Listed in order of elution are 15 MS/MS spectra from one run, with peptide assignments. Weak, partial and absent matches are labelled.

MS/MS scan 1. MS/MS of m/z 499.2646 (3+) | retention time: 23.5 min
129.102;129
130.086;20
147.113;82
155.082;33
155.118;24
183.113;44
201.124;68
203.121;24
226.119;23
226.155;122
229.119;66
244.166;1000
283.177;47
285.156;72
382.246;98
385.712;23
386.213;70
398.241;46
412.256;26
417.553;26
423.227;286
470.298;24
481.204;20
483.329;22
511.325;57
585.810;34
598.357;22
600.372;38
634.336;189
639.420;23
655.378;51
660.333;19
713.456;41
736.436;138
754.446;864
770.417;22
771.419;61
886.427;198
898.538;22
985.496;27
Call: LDPGKVPEQEQQK
Certainty: high, 99%
Not ruled out: none
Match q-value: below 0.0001; Precursor neutral mass: 1494.772 Da
Annotation:
* 423.227 = y11+++
* 886.427 = y7+
* 634.336 = y11++
* 129.102 = y1-H2O+
* 147.113 = y1+
* 201.124 = a2+
* 229.119 = b2+
* 585.810 = y10++
* 985.496 = y8+
* 130.086 = y1-NH3+
* 660.333 = y5+
Probable co-eluting peptide: VGQLLKDPK, charge 2, m/z 499.31; its peaks: y2+ 244.166, b3+ 285.156, b4+ 398.241, b5+ 511.325, y5+ 600.372, b6+ 639.420, y6+ 713.456, b7+ 754.446, y8+ 898.538

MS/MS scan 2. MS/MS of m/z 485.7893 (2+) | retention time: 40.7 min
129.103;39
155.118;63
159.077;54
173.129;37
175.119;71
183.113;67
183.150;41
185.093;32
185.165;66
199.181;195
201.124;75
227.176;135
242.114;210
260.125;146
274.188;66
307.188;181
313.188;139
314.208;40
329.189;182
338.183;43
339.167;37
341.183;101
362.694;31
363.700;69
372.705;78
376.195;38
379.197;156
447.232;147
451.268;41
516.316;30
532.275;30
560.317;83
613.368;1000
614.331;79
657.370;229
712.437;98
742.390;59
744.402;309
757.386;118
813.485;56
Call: LLSPIASNR
Certainty: high, 99%
Not ruled out: none
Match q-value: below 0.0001; Precursor neutral mass: 969.564 Da
Annotation:
* 744.402 = y7+
* 657.370 = y6+
* 199.181 = a2+
* 329.189 = y6++
* 447.232 = y4+
* 227.176 = b2+
* 560.317 = y5+
* 372.705 = y7++
* 175.119 = y1+
* 363.700 = y7-H2O++
* 314.208 = b3+
* 376.195 = y3+
Probable co-eluting peptide: TGTVPLEVR, charge 2, m/z 486.28; its peaks: b2+ 159.077, b3+ 260.125, y2+ 274.188, y4+ 516.316, y5+ 613.368, y6+ 712.437, y7+ 813.485

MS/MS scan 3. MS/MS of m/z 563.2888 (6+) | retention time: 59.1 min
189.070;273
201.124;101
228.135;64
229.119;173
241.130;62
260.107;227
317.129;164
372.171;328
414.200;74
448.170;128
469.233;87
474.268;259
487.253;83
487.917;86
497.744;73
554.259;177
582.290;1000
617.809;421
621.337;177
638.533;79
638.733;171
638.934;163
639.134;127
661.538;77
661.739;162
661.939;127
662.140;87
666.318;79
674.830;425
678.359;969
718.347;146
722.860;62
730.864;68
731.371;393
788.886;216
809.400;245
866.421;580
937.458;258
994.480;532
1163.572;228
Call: ADFREPNAEVPRPIPHIGADYIPTEEERR
Certainty: low, 60%
Not ruled out: something unlisted (low, 40%)
Precursor neutral mass: 3373.689 Da
Annotation:
* 731.371 = b13-H2O++
* 718.347 = y5+
Probable co-eluting peptide: MGAGMGFGLER, charge 2, m/z 563.26; its peaks: b2+ 189.070, b3+ 260.107, b4+ 317.129, b5+ 448.170, y4+ 474.268, y5+ 621.337, y6+ 678.359, y7+ 809.400, y8+ 866.421, y9+ 937.458, y10+ 994.480

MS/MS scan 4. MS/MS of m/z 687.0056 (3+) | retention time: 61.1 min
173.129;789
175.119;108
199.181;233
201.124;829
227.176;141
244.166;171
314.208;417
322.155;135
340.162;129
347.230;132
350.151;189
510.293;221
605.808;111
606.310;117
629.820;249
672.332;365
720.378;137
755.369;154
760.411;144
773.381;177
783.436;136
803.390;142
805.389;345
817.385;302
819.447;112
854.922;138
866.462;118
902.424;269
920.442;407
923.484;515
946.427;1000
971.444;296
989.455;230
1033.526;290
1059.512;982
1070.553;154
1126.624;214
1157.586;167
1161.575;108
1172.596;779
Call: RLDASETESFGNEIYTVK
Certainty: fairly high, 90%
Not ruled out: none
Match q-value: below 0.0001; Precursor neutral mass: 2057.995 Da
Annotation:
* 923.484 = y8+
* 672.332 = b6+
* 971.444 = b9-H2O+
* 902.424 = b8+
* 989.455 = b9+
* 510.293 = y4+
* 773.381 = b7+
* 1157.586 = y10+
* 1070.553 = y9+
* 755.369 = b7-H2O+
* 347.230 = y3+
* 866.462 = y7+

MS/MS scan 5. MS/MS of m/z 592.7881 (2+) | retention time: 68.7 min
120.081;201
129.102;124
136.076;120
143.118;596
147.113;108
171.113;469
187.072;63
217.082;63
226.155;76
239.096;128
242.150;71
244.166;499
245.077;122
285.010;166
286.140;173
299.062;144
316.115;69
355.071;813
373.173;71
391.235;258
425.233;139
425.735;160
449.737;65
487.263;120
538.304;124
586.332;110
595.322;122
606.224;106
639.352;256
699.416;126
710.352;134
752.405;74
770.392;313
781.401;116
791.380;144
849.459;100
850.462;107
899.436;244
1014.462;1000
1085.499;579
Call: VADEMTFFPK
Certainty: high, 99%
Not ruled out: none
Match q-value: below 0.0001; Precursor neutral mass: 1183.562 Da
Annotation:
* 1014.462 = y8+
* 143.118 = a2+
* 1085.499 = y9+
* 244.166 = y2+
* 171.113 = b2+
* 770.392 = y6+
* 391.235 = y3+
* 639.352 = y5+
* 899.436 = y7+
* 120.081 = immonium F
* 286.140 = b3+
* 129.102 = y1-H2O+
* 538.304 = y4+
* 245.077 = DE internal
* 147.113 = y1+
* 226.155 = y2-H2O+
* 316.115 = ADE internal
* 217.082 = DE-CO internal
* 187.072 = AD internal
Probable co-eluting peptide: SGIDILVGTPGR, charge 2, m/z 592.84; its peaks: b4+ 373.173, y5+ 487.263, y6+ 586.332, y7+ 699.416

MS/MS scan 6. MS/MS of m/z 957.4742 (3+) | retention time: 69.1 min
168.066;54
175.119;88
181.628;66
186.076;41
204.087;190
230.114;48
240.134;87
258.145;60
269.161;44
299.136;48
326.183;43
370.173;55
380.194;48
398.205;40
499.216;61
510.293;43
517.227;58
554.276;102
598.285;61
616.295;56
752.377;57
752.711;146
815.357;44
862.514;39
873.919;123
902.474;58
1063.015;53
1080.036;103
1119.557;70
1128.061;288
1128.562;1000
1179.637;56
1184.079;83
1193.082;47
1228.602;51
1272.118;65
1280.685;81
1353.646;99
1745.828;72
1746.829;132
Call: VSAASAEPPTTLPGTHPGLSETTNPMGHL
Certainty: fairly high, 90%
Not ruled out: none
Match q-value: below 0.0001; Precursor neutral mass: 2869.401 Da
Annotation:
* 1128.061 = y22++
* 1746.829 = y17+ M+1
* 554.276 = y5+
* 1353.646 = y13+
* 240.134 = b3-H2O+
* 1184.079 = y23-NH3++
* 1745.828 = y17+
* 1119.557 = y22-NH3++
* 598.285 = b7-H2O+
* 258.145 = b3+
* 616.295 = b7+
* 230.114 = SAA internal
* 269.161 = y2+
* 326.183 = y3+
* 510.293 = PPTTL internal
* 398.205 = b5-H2O+

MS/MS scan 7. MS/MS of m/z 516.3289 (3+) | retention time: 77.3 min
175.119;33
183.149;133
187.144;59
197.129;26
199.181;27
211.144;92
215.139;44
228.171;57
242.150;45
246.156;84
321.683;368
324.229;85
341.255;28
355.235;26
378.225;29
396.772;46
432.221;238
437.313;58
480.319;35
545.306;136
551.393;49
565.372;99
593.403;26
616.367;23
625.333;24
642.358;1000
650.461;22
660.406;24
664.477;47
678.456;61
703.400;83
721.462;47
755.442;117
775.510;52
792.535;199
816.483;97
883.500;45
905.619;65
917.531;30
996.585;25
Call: VKPLLLQLPIGEAR
Certainty: high, 98%
Not ruled out: none
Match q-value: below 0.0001; Precursor neutral mass: 1545.965 Da
Annotation:
* 642.358 = y6+
* 321.683 = y6++
* 432.221 = y4+
* 792.535 = b7+
* 545.306 = y5+
* 755.442 = y7+
* 565.372 = PLLLQ internal
* 211.144 = b2-NH3+
* 324.229 = b6-NH3++
* 246.156 = y2+
* 905.619 = b8+
* 678.456 = PLLLQL internal
* 437.313 = PLLL internal
* 228.171 = b2+
* 775.510 = b7-NH3+
* 551.393 = b5+
* 664.477 = b6+
* 396.772 = b7++
* 242.150 = LQ internal
* 883.500 = y8+
* 175.119 = y1+
* 378.225 = y7++
* 355.235 = LLQ internal
* 996.585 = y9+
* 625.333 = y6-NH3+
* 660.406 = y12++
Probable co-eluting peptide: LTLSALLDGK, charge 2, m/z 515.81; its peaks: b2+ 215.139, y6+ 616.367, y7+ 703.400, y8+ 816.483, y9+ 917.531

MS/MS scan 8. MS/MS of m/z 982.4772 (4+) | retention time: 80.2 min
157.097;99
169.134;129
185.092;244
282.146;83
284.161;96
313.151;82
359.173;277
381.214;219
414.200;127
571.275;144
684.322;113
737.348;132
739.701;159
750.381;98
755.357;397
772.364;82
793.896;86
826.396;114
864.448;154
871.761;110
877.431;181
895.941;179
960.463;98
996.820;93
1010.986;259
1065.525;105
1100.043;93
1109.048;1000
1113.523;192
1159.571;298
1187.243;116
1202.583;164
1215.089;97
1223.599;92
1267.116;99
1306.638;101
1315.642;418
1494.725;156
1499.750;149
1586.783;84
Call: [Acetyl]-AAPSPVSSEAPFNPSQTPVTEGFSPTVHSNPETFKDK
Certainty: fairly high, 90%
Not ruled out: none
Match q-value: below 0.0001; Precursor neutral mass: 3925.880 Da
Annotation:
* 1109.048 = y20++
* 1315.642 = y24++
* 1159.571 = y21++
* 359.173 = PFN internal
* 1010.986 = y18++
* 185.092 = b2+
* 381.214 = PSPV internal
* 877.431 = y24+++
* 895.941 = y16++
* 1202.583 = y10+
* 739.701 = y20+++
* 1494.725 = y27++
* 864.448 = y7+
* 1499.750 = y13+
* 571.275 = PVSSEA internal
* 414.200 = PSQT internal
* 1065.525 = y9+
* 1306.638 = y24-H2O++
* 157.097 = a2+
* 1267.116 = y23++
* 750.381 = y13++
* 960.463 = y17++
* 1215.089 = y22-NH3++
* 284.161 = SPV internal
* 996.820 = y27+++
* 1100.043 = y20-H2O++
* 1223.599 = y22++
* 793.896 = y14++
* 1586.783 = y14+
* 282.146 = b3+
* 313.151 = PSQ internal

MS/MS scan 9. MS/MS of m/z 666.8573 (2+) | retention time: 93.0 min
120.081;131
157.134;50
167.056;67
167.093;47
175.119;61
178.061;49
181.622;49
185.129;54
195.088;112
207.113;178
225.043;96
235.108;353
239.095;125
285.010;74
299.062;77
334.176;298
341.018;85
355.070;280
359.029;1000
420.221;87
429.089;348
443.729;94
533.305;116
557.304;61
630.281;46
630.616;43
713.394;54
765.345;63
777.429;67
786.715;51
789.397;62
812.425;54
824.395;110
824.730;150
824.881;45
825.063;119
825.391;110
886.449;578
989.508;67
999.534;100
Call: SFVLPPWMVEK
Certainty: fairly high, 90%
Not ruled out: none
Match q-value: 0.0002; Precursor neutral mass: 1331.700 Da
Annotation:
* 886.449 = y7+
* 235.108 = b2+
* 334.176 = b3+
* 207.113 = a2+
* 120.081 = immonium F
* 999.534 = y8+
* 443.729 = y7++
* 789.397 = y6+

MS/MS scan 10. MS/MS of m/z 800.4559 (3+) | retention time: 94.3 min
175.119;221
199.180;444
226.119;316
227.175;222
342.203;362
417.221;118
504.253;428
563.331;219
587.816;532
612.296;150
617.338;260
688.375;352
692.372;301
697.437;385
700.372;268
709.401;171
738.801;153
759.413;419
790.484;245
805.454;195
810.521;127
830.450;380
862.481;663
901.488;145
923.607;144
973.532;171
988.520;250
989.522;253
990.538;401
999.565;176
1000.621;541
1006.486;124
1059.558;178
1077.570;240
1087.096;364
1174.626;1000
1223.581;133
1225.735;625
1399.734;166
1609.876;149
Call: LLDLVVHPIPQPSQGLEFIQR
Certainty: high, 99%
Not ruled out: none
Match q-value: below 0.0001; Precursor neutral mass: 2398.346 Da
Annotation:
* 1174.626 = y10+
* 862.481 = y7+
* 1225.735 = b11+
* 1000.621 = b9+
* 587.816 = y10++
* 199.180 = a2+
* 990.538 = y8+
* 1087.096 = y19++
* 342.203 = b3+
* 226.119 = PQ internal
* 692.372 = y5+
* 700.372 = y12++
* 790.484 = b7+
* 1077.570 = y9+
* 227.175 = b2+
* 175.119 = y1+
* 563.331 = y4+
* 805.454 = y6+
* 1059.558 = y9-H2O+
* 1399.734 = y12+
* 612.296 = PSQGLE internal
* 1609.876 = y14+
Probable co-eluting peptide: KNFESLSEAFSVASAAAALSQNR, charge 3, m/z 800.07; its peaks: y3+ 417.221, y4+ 504.253, y5+ 617.338, y6+ 688.375, y7+ 759.413, y8+ 830.450, y9+ 901.488, y10+ 988.520, b9+ 1006.486

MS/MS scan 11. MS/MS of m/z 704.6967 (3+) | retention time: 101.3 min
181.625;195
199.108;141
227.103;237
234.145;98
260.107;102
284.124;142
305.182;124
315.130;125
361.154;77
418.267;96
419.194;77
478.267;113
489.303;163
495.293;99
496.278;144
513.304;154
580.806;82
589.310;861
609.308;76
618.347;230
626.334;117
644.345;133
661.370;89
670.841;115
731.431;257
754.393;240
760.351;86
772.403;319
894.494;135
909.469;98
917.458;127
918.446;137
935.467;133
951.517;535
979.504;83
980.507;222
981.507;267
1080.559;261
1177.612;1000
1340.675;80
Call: QLGLTMQYPEGYLEALASK
Certainty: high, 99%
Not ruled out: none
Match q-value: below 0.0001; Precursor neutral mass: 2111.068 Da
Annotation:
* 1177.612 = y11+
* 589.310 = y11++
* 951.517 = y9+
* 772.403 = b7+
* 1080.559 = y10+
* 731.431 = y7+
* 754.393 = b7-H2O+
* 227.103 = PE internal
* 618.347 = y6+
* 489.303 = y5+
* 513.304 = b5+
* 496.278 = b5-NH3+
* 284.124 = PEG internal
* 199.108 = PE-CO internal
* 918.446 = b8-NH3+
* 894.494 = y8+
* 644.345 = b6+
* 935.467 = b8+
* 917.458 = b8-H2O+
* 305.182 = y3+
* 626.334 = b6-H2O+
* 670.841 = y12++
* 260.107 = MQ internal
* 495.293 = b5-H2O+
* 234.145 = y2+
* 418.267 = y4+
* 1340.675 = y12+
* 361.154 = TMQ internal

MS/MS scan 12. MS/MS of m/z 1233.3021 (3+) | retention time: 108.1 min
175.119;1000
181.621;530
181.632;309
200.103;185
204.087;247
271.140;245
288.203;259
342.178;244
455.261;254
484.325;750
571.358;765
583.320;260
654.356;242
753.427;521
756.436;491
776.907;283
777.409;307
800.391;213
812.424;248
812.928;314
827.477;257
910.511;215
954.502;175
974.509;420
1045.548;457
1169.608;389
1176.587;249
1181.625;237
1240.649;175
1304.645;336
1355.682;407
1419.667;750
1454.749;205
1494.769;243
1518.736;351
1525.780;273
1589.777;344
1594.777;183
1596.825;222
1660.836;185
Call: AQAALQAVNSVQSGNLALAASAAAVDAGMAM[Oxidation]AGQSPVLR via the M+1 peak
Certainty: fairly high, 90%
Not ruled out: none
Precursor neutral mass: 3696.884 Da (M+1 peak)
Annotation:
* 175.119 = y1+
* 571.358 = y5+
* 484.325 = y4+
* 1419.667 = y14+
* 753.427 = b8+
* 756.436 = y7+
* 1045.548 = y10+
* 974.509 = y9+
* 1355.682 = y14-CH4SO+
* 1169.608 = y12-CH4SO+
* 1518.736 = y15+
* 1589.777 = y16+
* 1304.645 = y13+
* 1525.780 = y16-CH4SO+
* 583.320 = b6+
* 288.203 = y2+
* 827.477 = y8+
* 455.261 = b5+
* 1176.587 = y11+
* 271.140 = b3+
* 342.178 = b4+
* 654.356 = b7+
* 1181.625 = b12+
* 1596.825 = y17-CH4SO+
* 910.511 = y9-CH4SO+
* 1454.749 = y15-CH4SO+
* 200.103 = b2+
* 954.502 = b10+
* 1240.649 = y13-CH4SO+

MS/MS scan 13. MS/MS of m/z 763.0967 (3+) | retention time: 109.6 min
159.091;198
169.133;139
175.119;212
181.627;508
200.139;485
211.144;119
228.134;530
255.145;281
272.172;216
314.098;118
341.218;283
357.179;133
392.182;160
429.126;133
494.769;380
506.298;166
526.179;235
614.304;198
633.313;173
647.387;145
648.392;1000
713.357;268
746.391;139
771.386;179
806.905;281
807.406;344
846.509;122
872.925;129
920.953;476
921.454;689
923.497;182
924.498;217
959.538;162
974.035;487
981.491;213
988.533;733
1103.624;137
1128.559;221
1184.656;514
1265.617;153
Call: NILPPTPIWAPVPNLSTELSK
Certainty: fairly high, 90%
Not ruled out: none
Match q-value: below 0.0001; Precursor neutral mass: 2286.268 Da
Annotation:
* 988.533 = y9+
* 228.134 = b2+
* 1184.656 = y11+
* 974.035 = y18++
* 200.139 = a2+
* 494.769 = y9++
* 341.218 = b3+
* 159.091 = immonium W
* 506.298 = PPTPI internal
* 1103.624 = b10+
* 846.509 = b8+

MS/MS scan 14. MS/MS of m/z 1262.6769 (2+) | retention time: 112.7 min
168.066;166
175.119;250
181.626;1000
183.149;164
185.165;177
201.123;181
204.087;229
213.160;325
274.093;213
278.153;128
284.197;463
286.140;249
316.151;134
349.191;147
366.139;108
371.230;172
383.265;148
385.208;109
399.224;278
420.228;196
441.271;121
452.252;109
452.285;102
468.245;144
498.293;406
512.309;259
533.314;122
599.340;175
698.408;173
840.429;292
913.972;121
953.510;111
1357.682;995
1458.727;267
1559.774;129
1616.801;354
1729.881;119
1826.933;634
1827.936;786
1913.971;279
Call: LVAVDISPIGTTPGSYIGSYIAAMK
Certainty: high, 99%
Not ruled out: none
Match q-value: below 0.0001; Precursor neutral mass: 2523.339 Da
Annotation:
* 1357.682 = y13+
* 1827.936 = y18+ M+1
* 1826.933 = y18+
* 284.197 = b3+
* 498.293 = b5+
* 1616.801 = y16+
* 213.160 = b2+
* 840.429 = y8+
* 1913.971 = y19+
* 399.224 = AVDI internal
* 1458.727 = y14+
* 286.140 = AVD internal
* 420.228 = y4+
* 201.123 = IS internal
* 185.165 = a2+
* 698.408 = b7+
* 383.265 = b4+
* 349.191 = y3+
* 316.151 = DIS internal
* 1559.774 = y15+
* 278.153 = y2+
* 533.314 = y5+
* 913.972 = y18++
* 1729.881 = y17+
* 953.510 = y9+
* 385.208 = VAVD internal

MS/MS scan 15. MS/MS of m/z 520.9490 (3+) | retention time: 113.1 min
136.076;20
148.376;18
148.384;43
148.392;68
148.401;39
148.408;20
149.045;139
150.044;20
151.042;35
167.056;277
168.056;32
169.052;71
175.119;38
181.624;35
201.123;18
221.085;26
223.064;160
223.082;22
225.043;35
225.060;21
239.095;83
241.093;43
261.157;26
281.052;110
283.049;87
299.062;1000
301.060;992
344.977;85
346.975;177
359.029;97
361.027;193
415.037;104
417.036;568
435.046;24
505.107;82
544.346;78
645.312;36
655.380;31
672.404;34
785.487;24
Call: VSSLEEMLQGLLNK
Certainty: fairly high, 90%
Not ruled out: none
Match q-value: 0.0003; Precursor neutral mass: 1559.825 Da
Annotation:
* 544.346 = y5+
* 645.312 = b6+
* 672.404 = y6+
* 655.380 = y6-NH3+
* 261.157 = y2+
* 785.487 = y7+

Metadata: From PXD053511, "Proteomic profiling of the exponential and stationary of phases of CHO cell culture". The sample comes from Cricetulus griseus. Sample conditions: strain: CHO-K1GS (non-antibody producing); material: cell pellet; medium: CD FortiCHO with 4 mM L-glutamine; treatment: cycloheximide before harvest; dose: 100 µg/ml for 5 min; time: 96 h (exponential phase). The proteins had been digested by trypsin. Instrument and fragmentation method: Orbitrap Eclipse, HCD.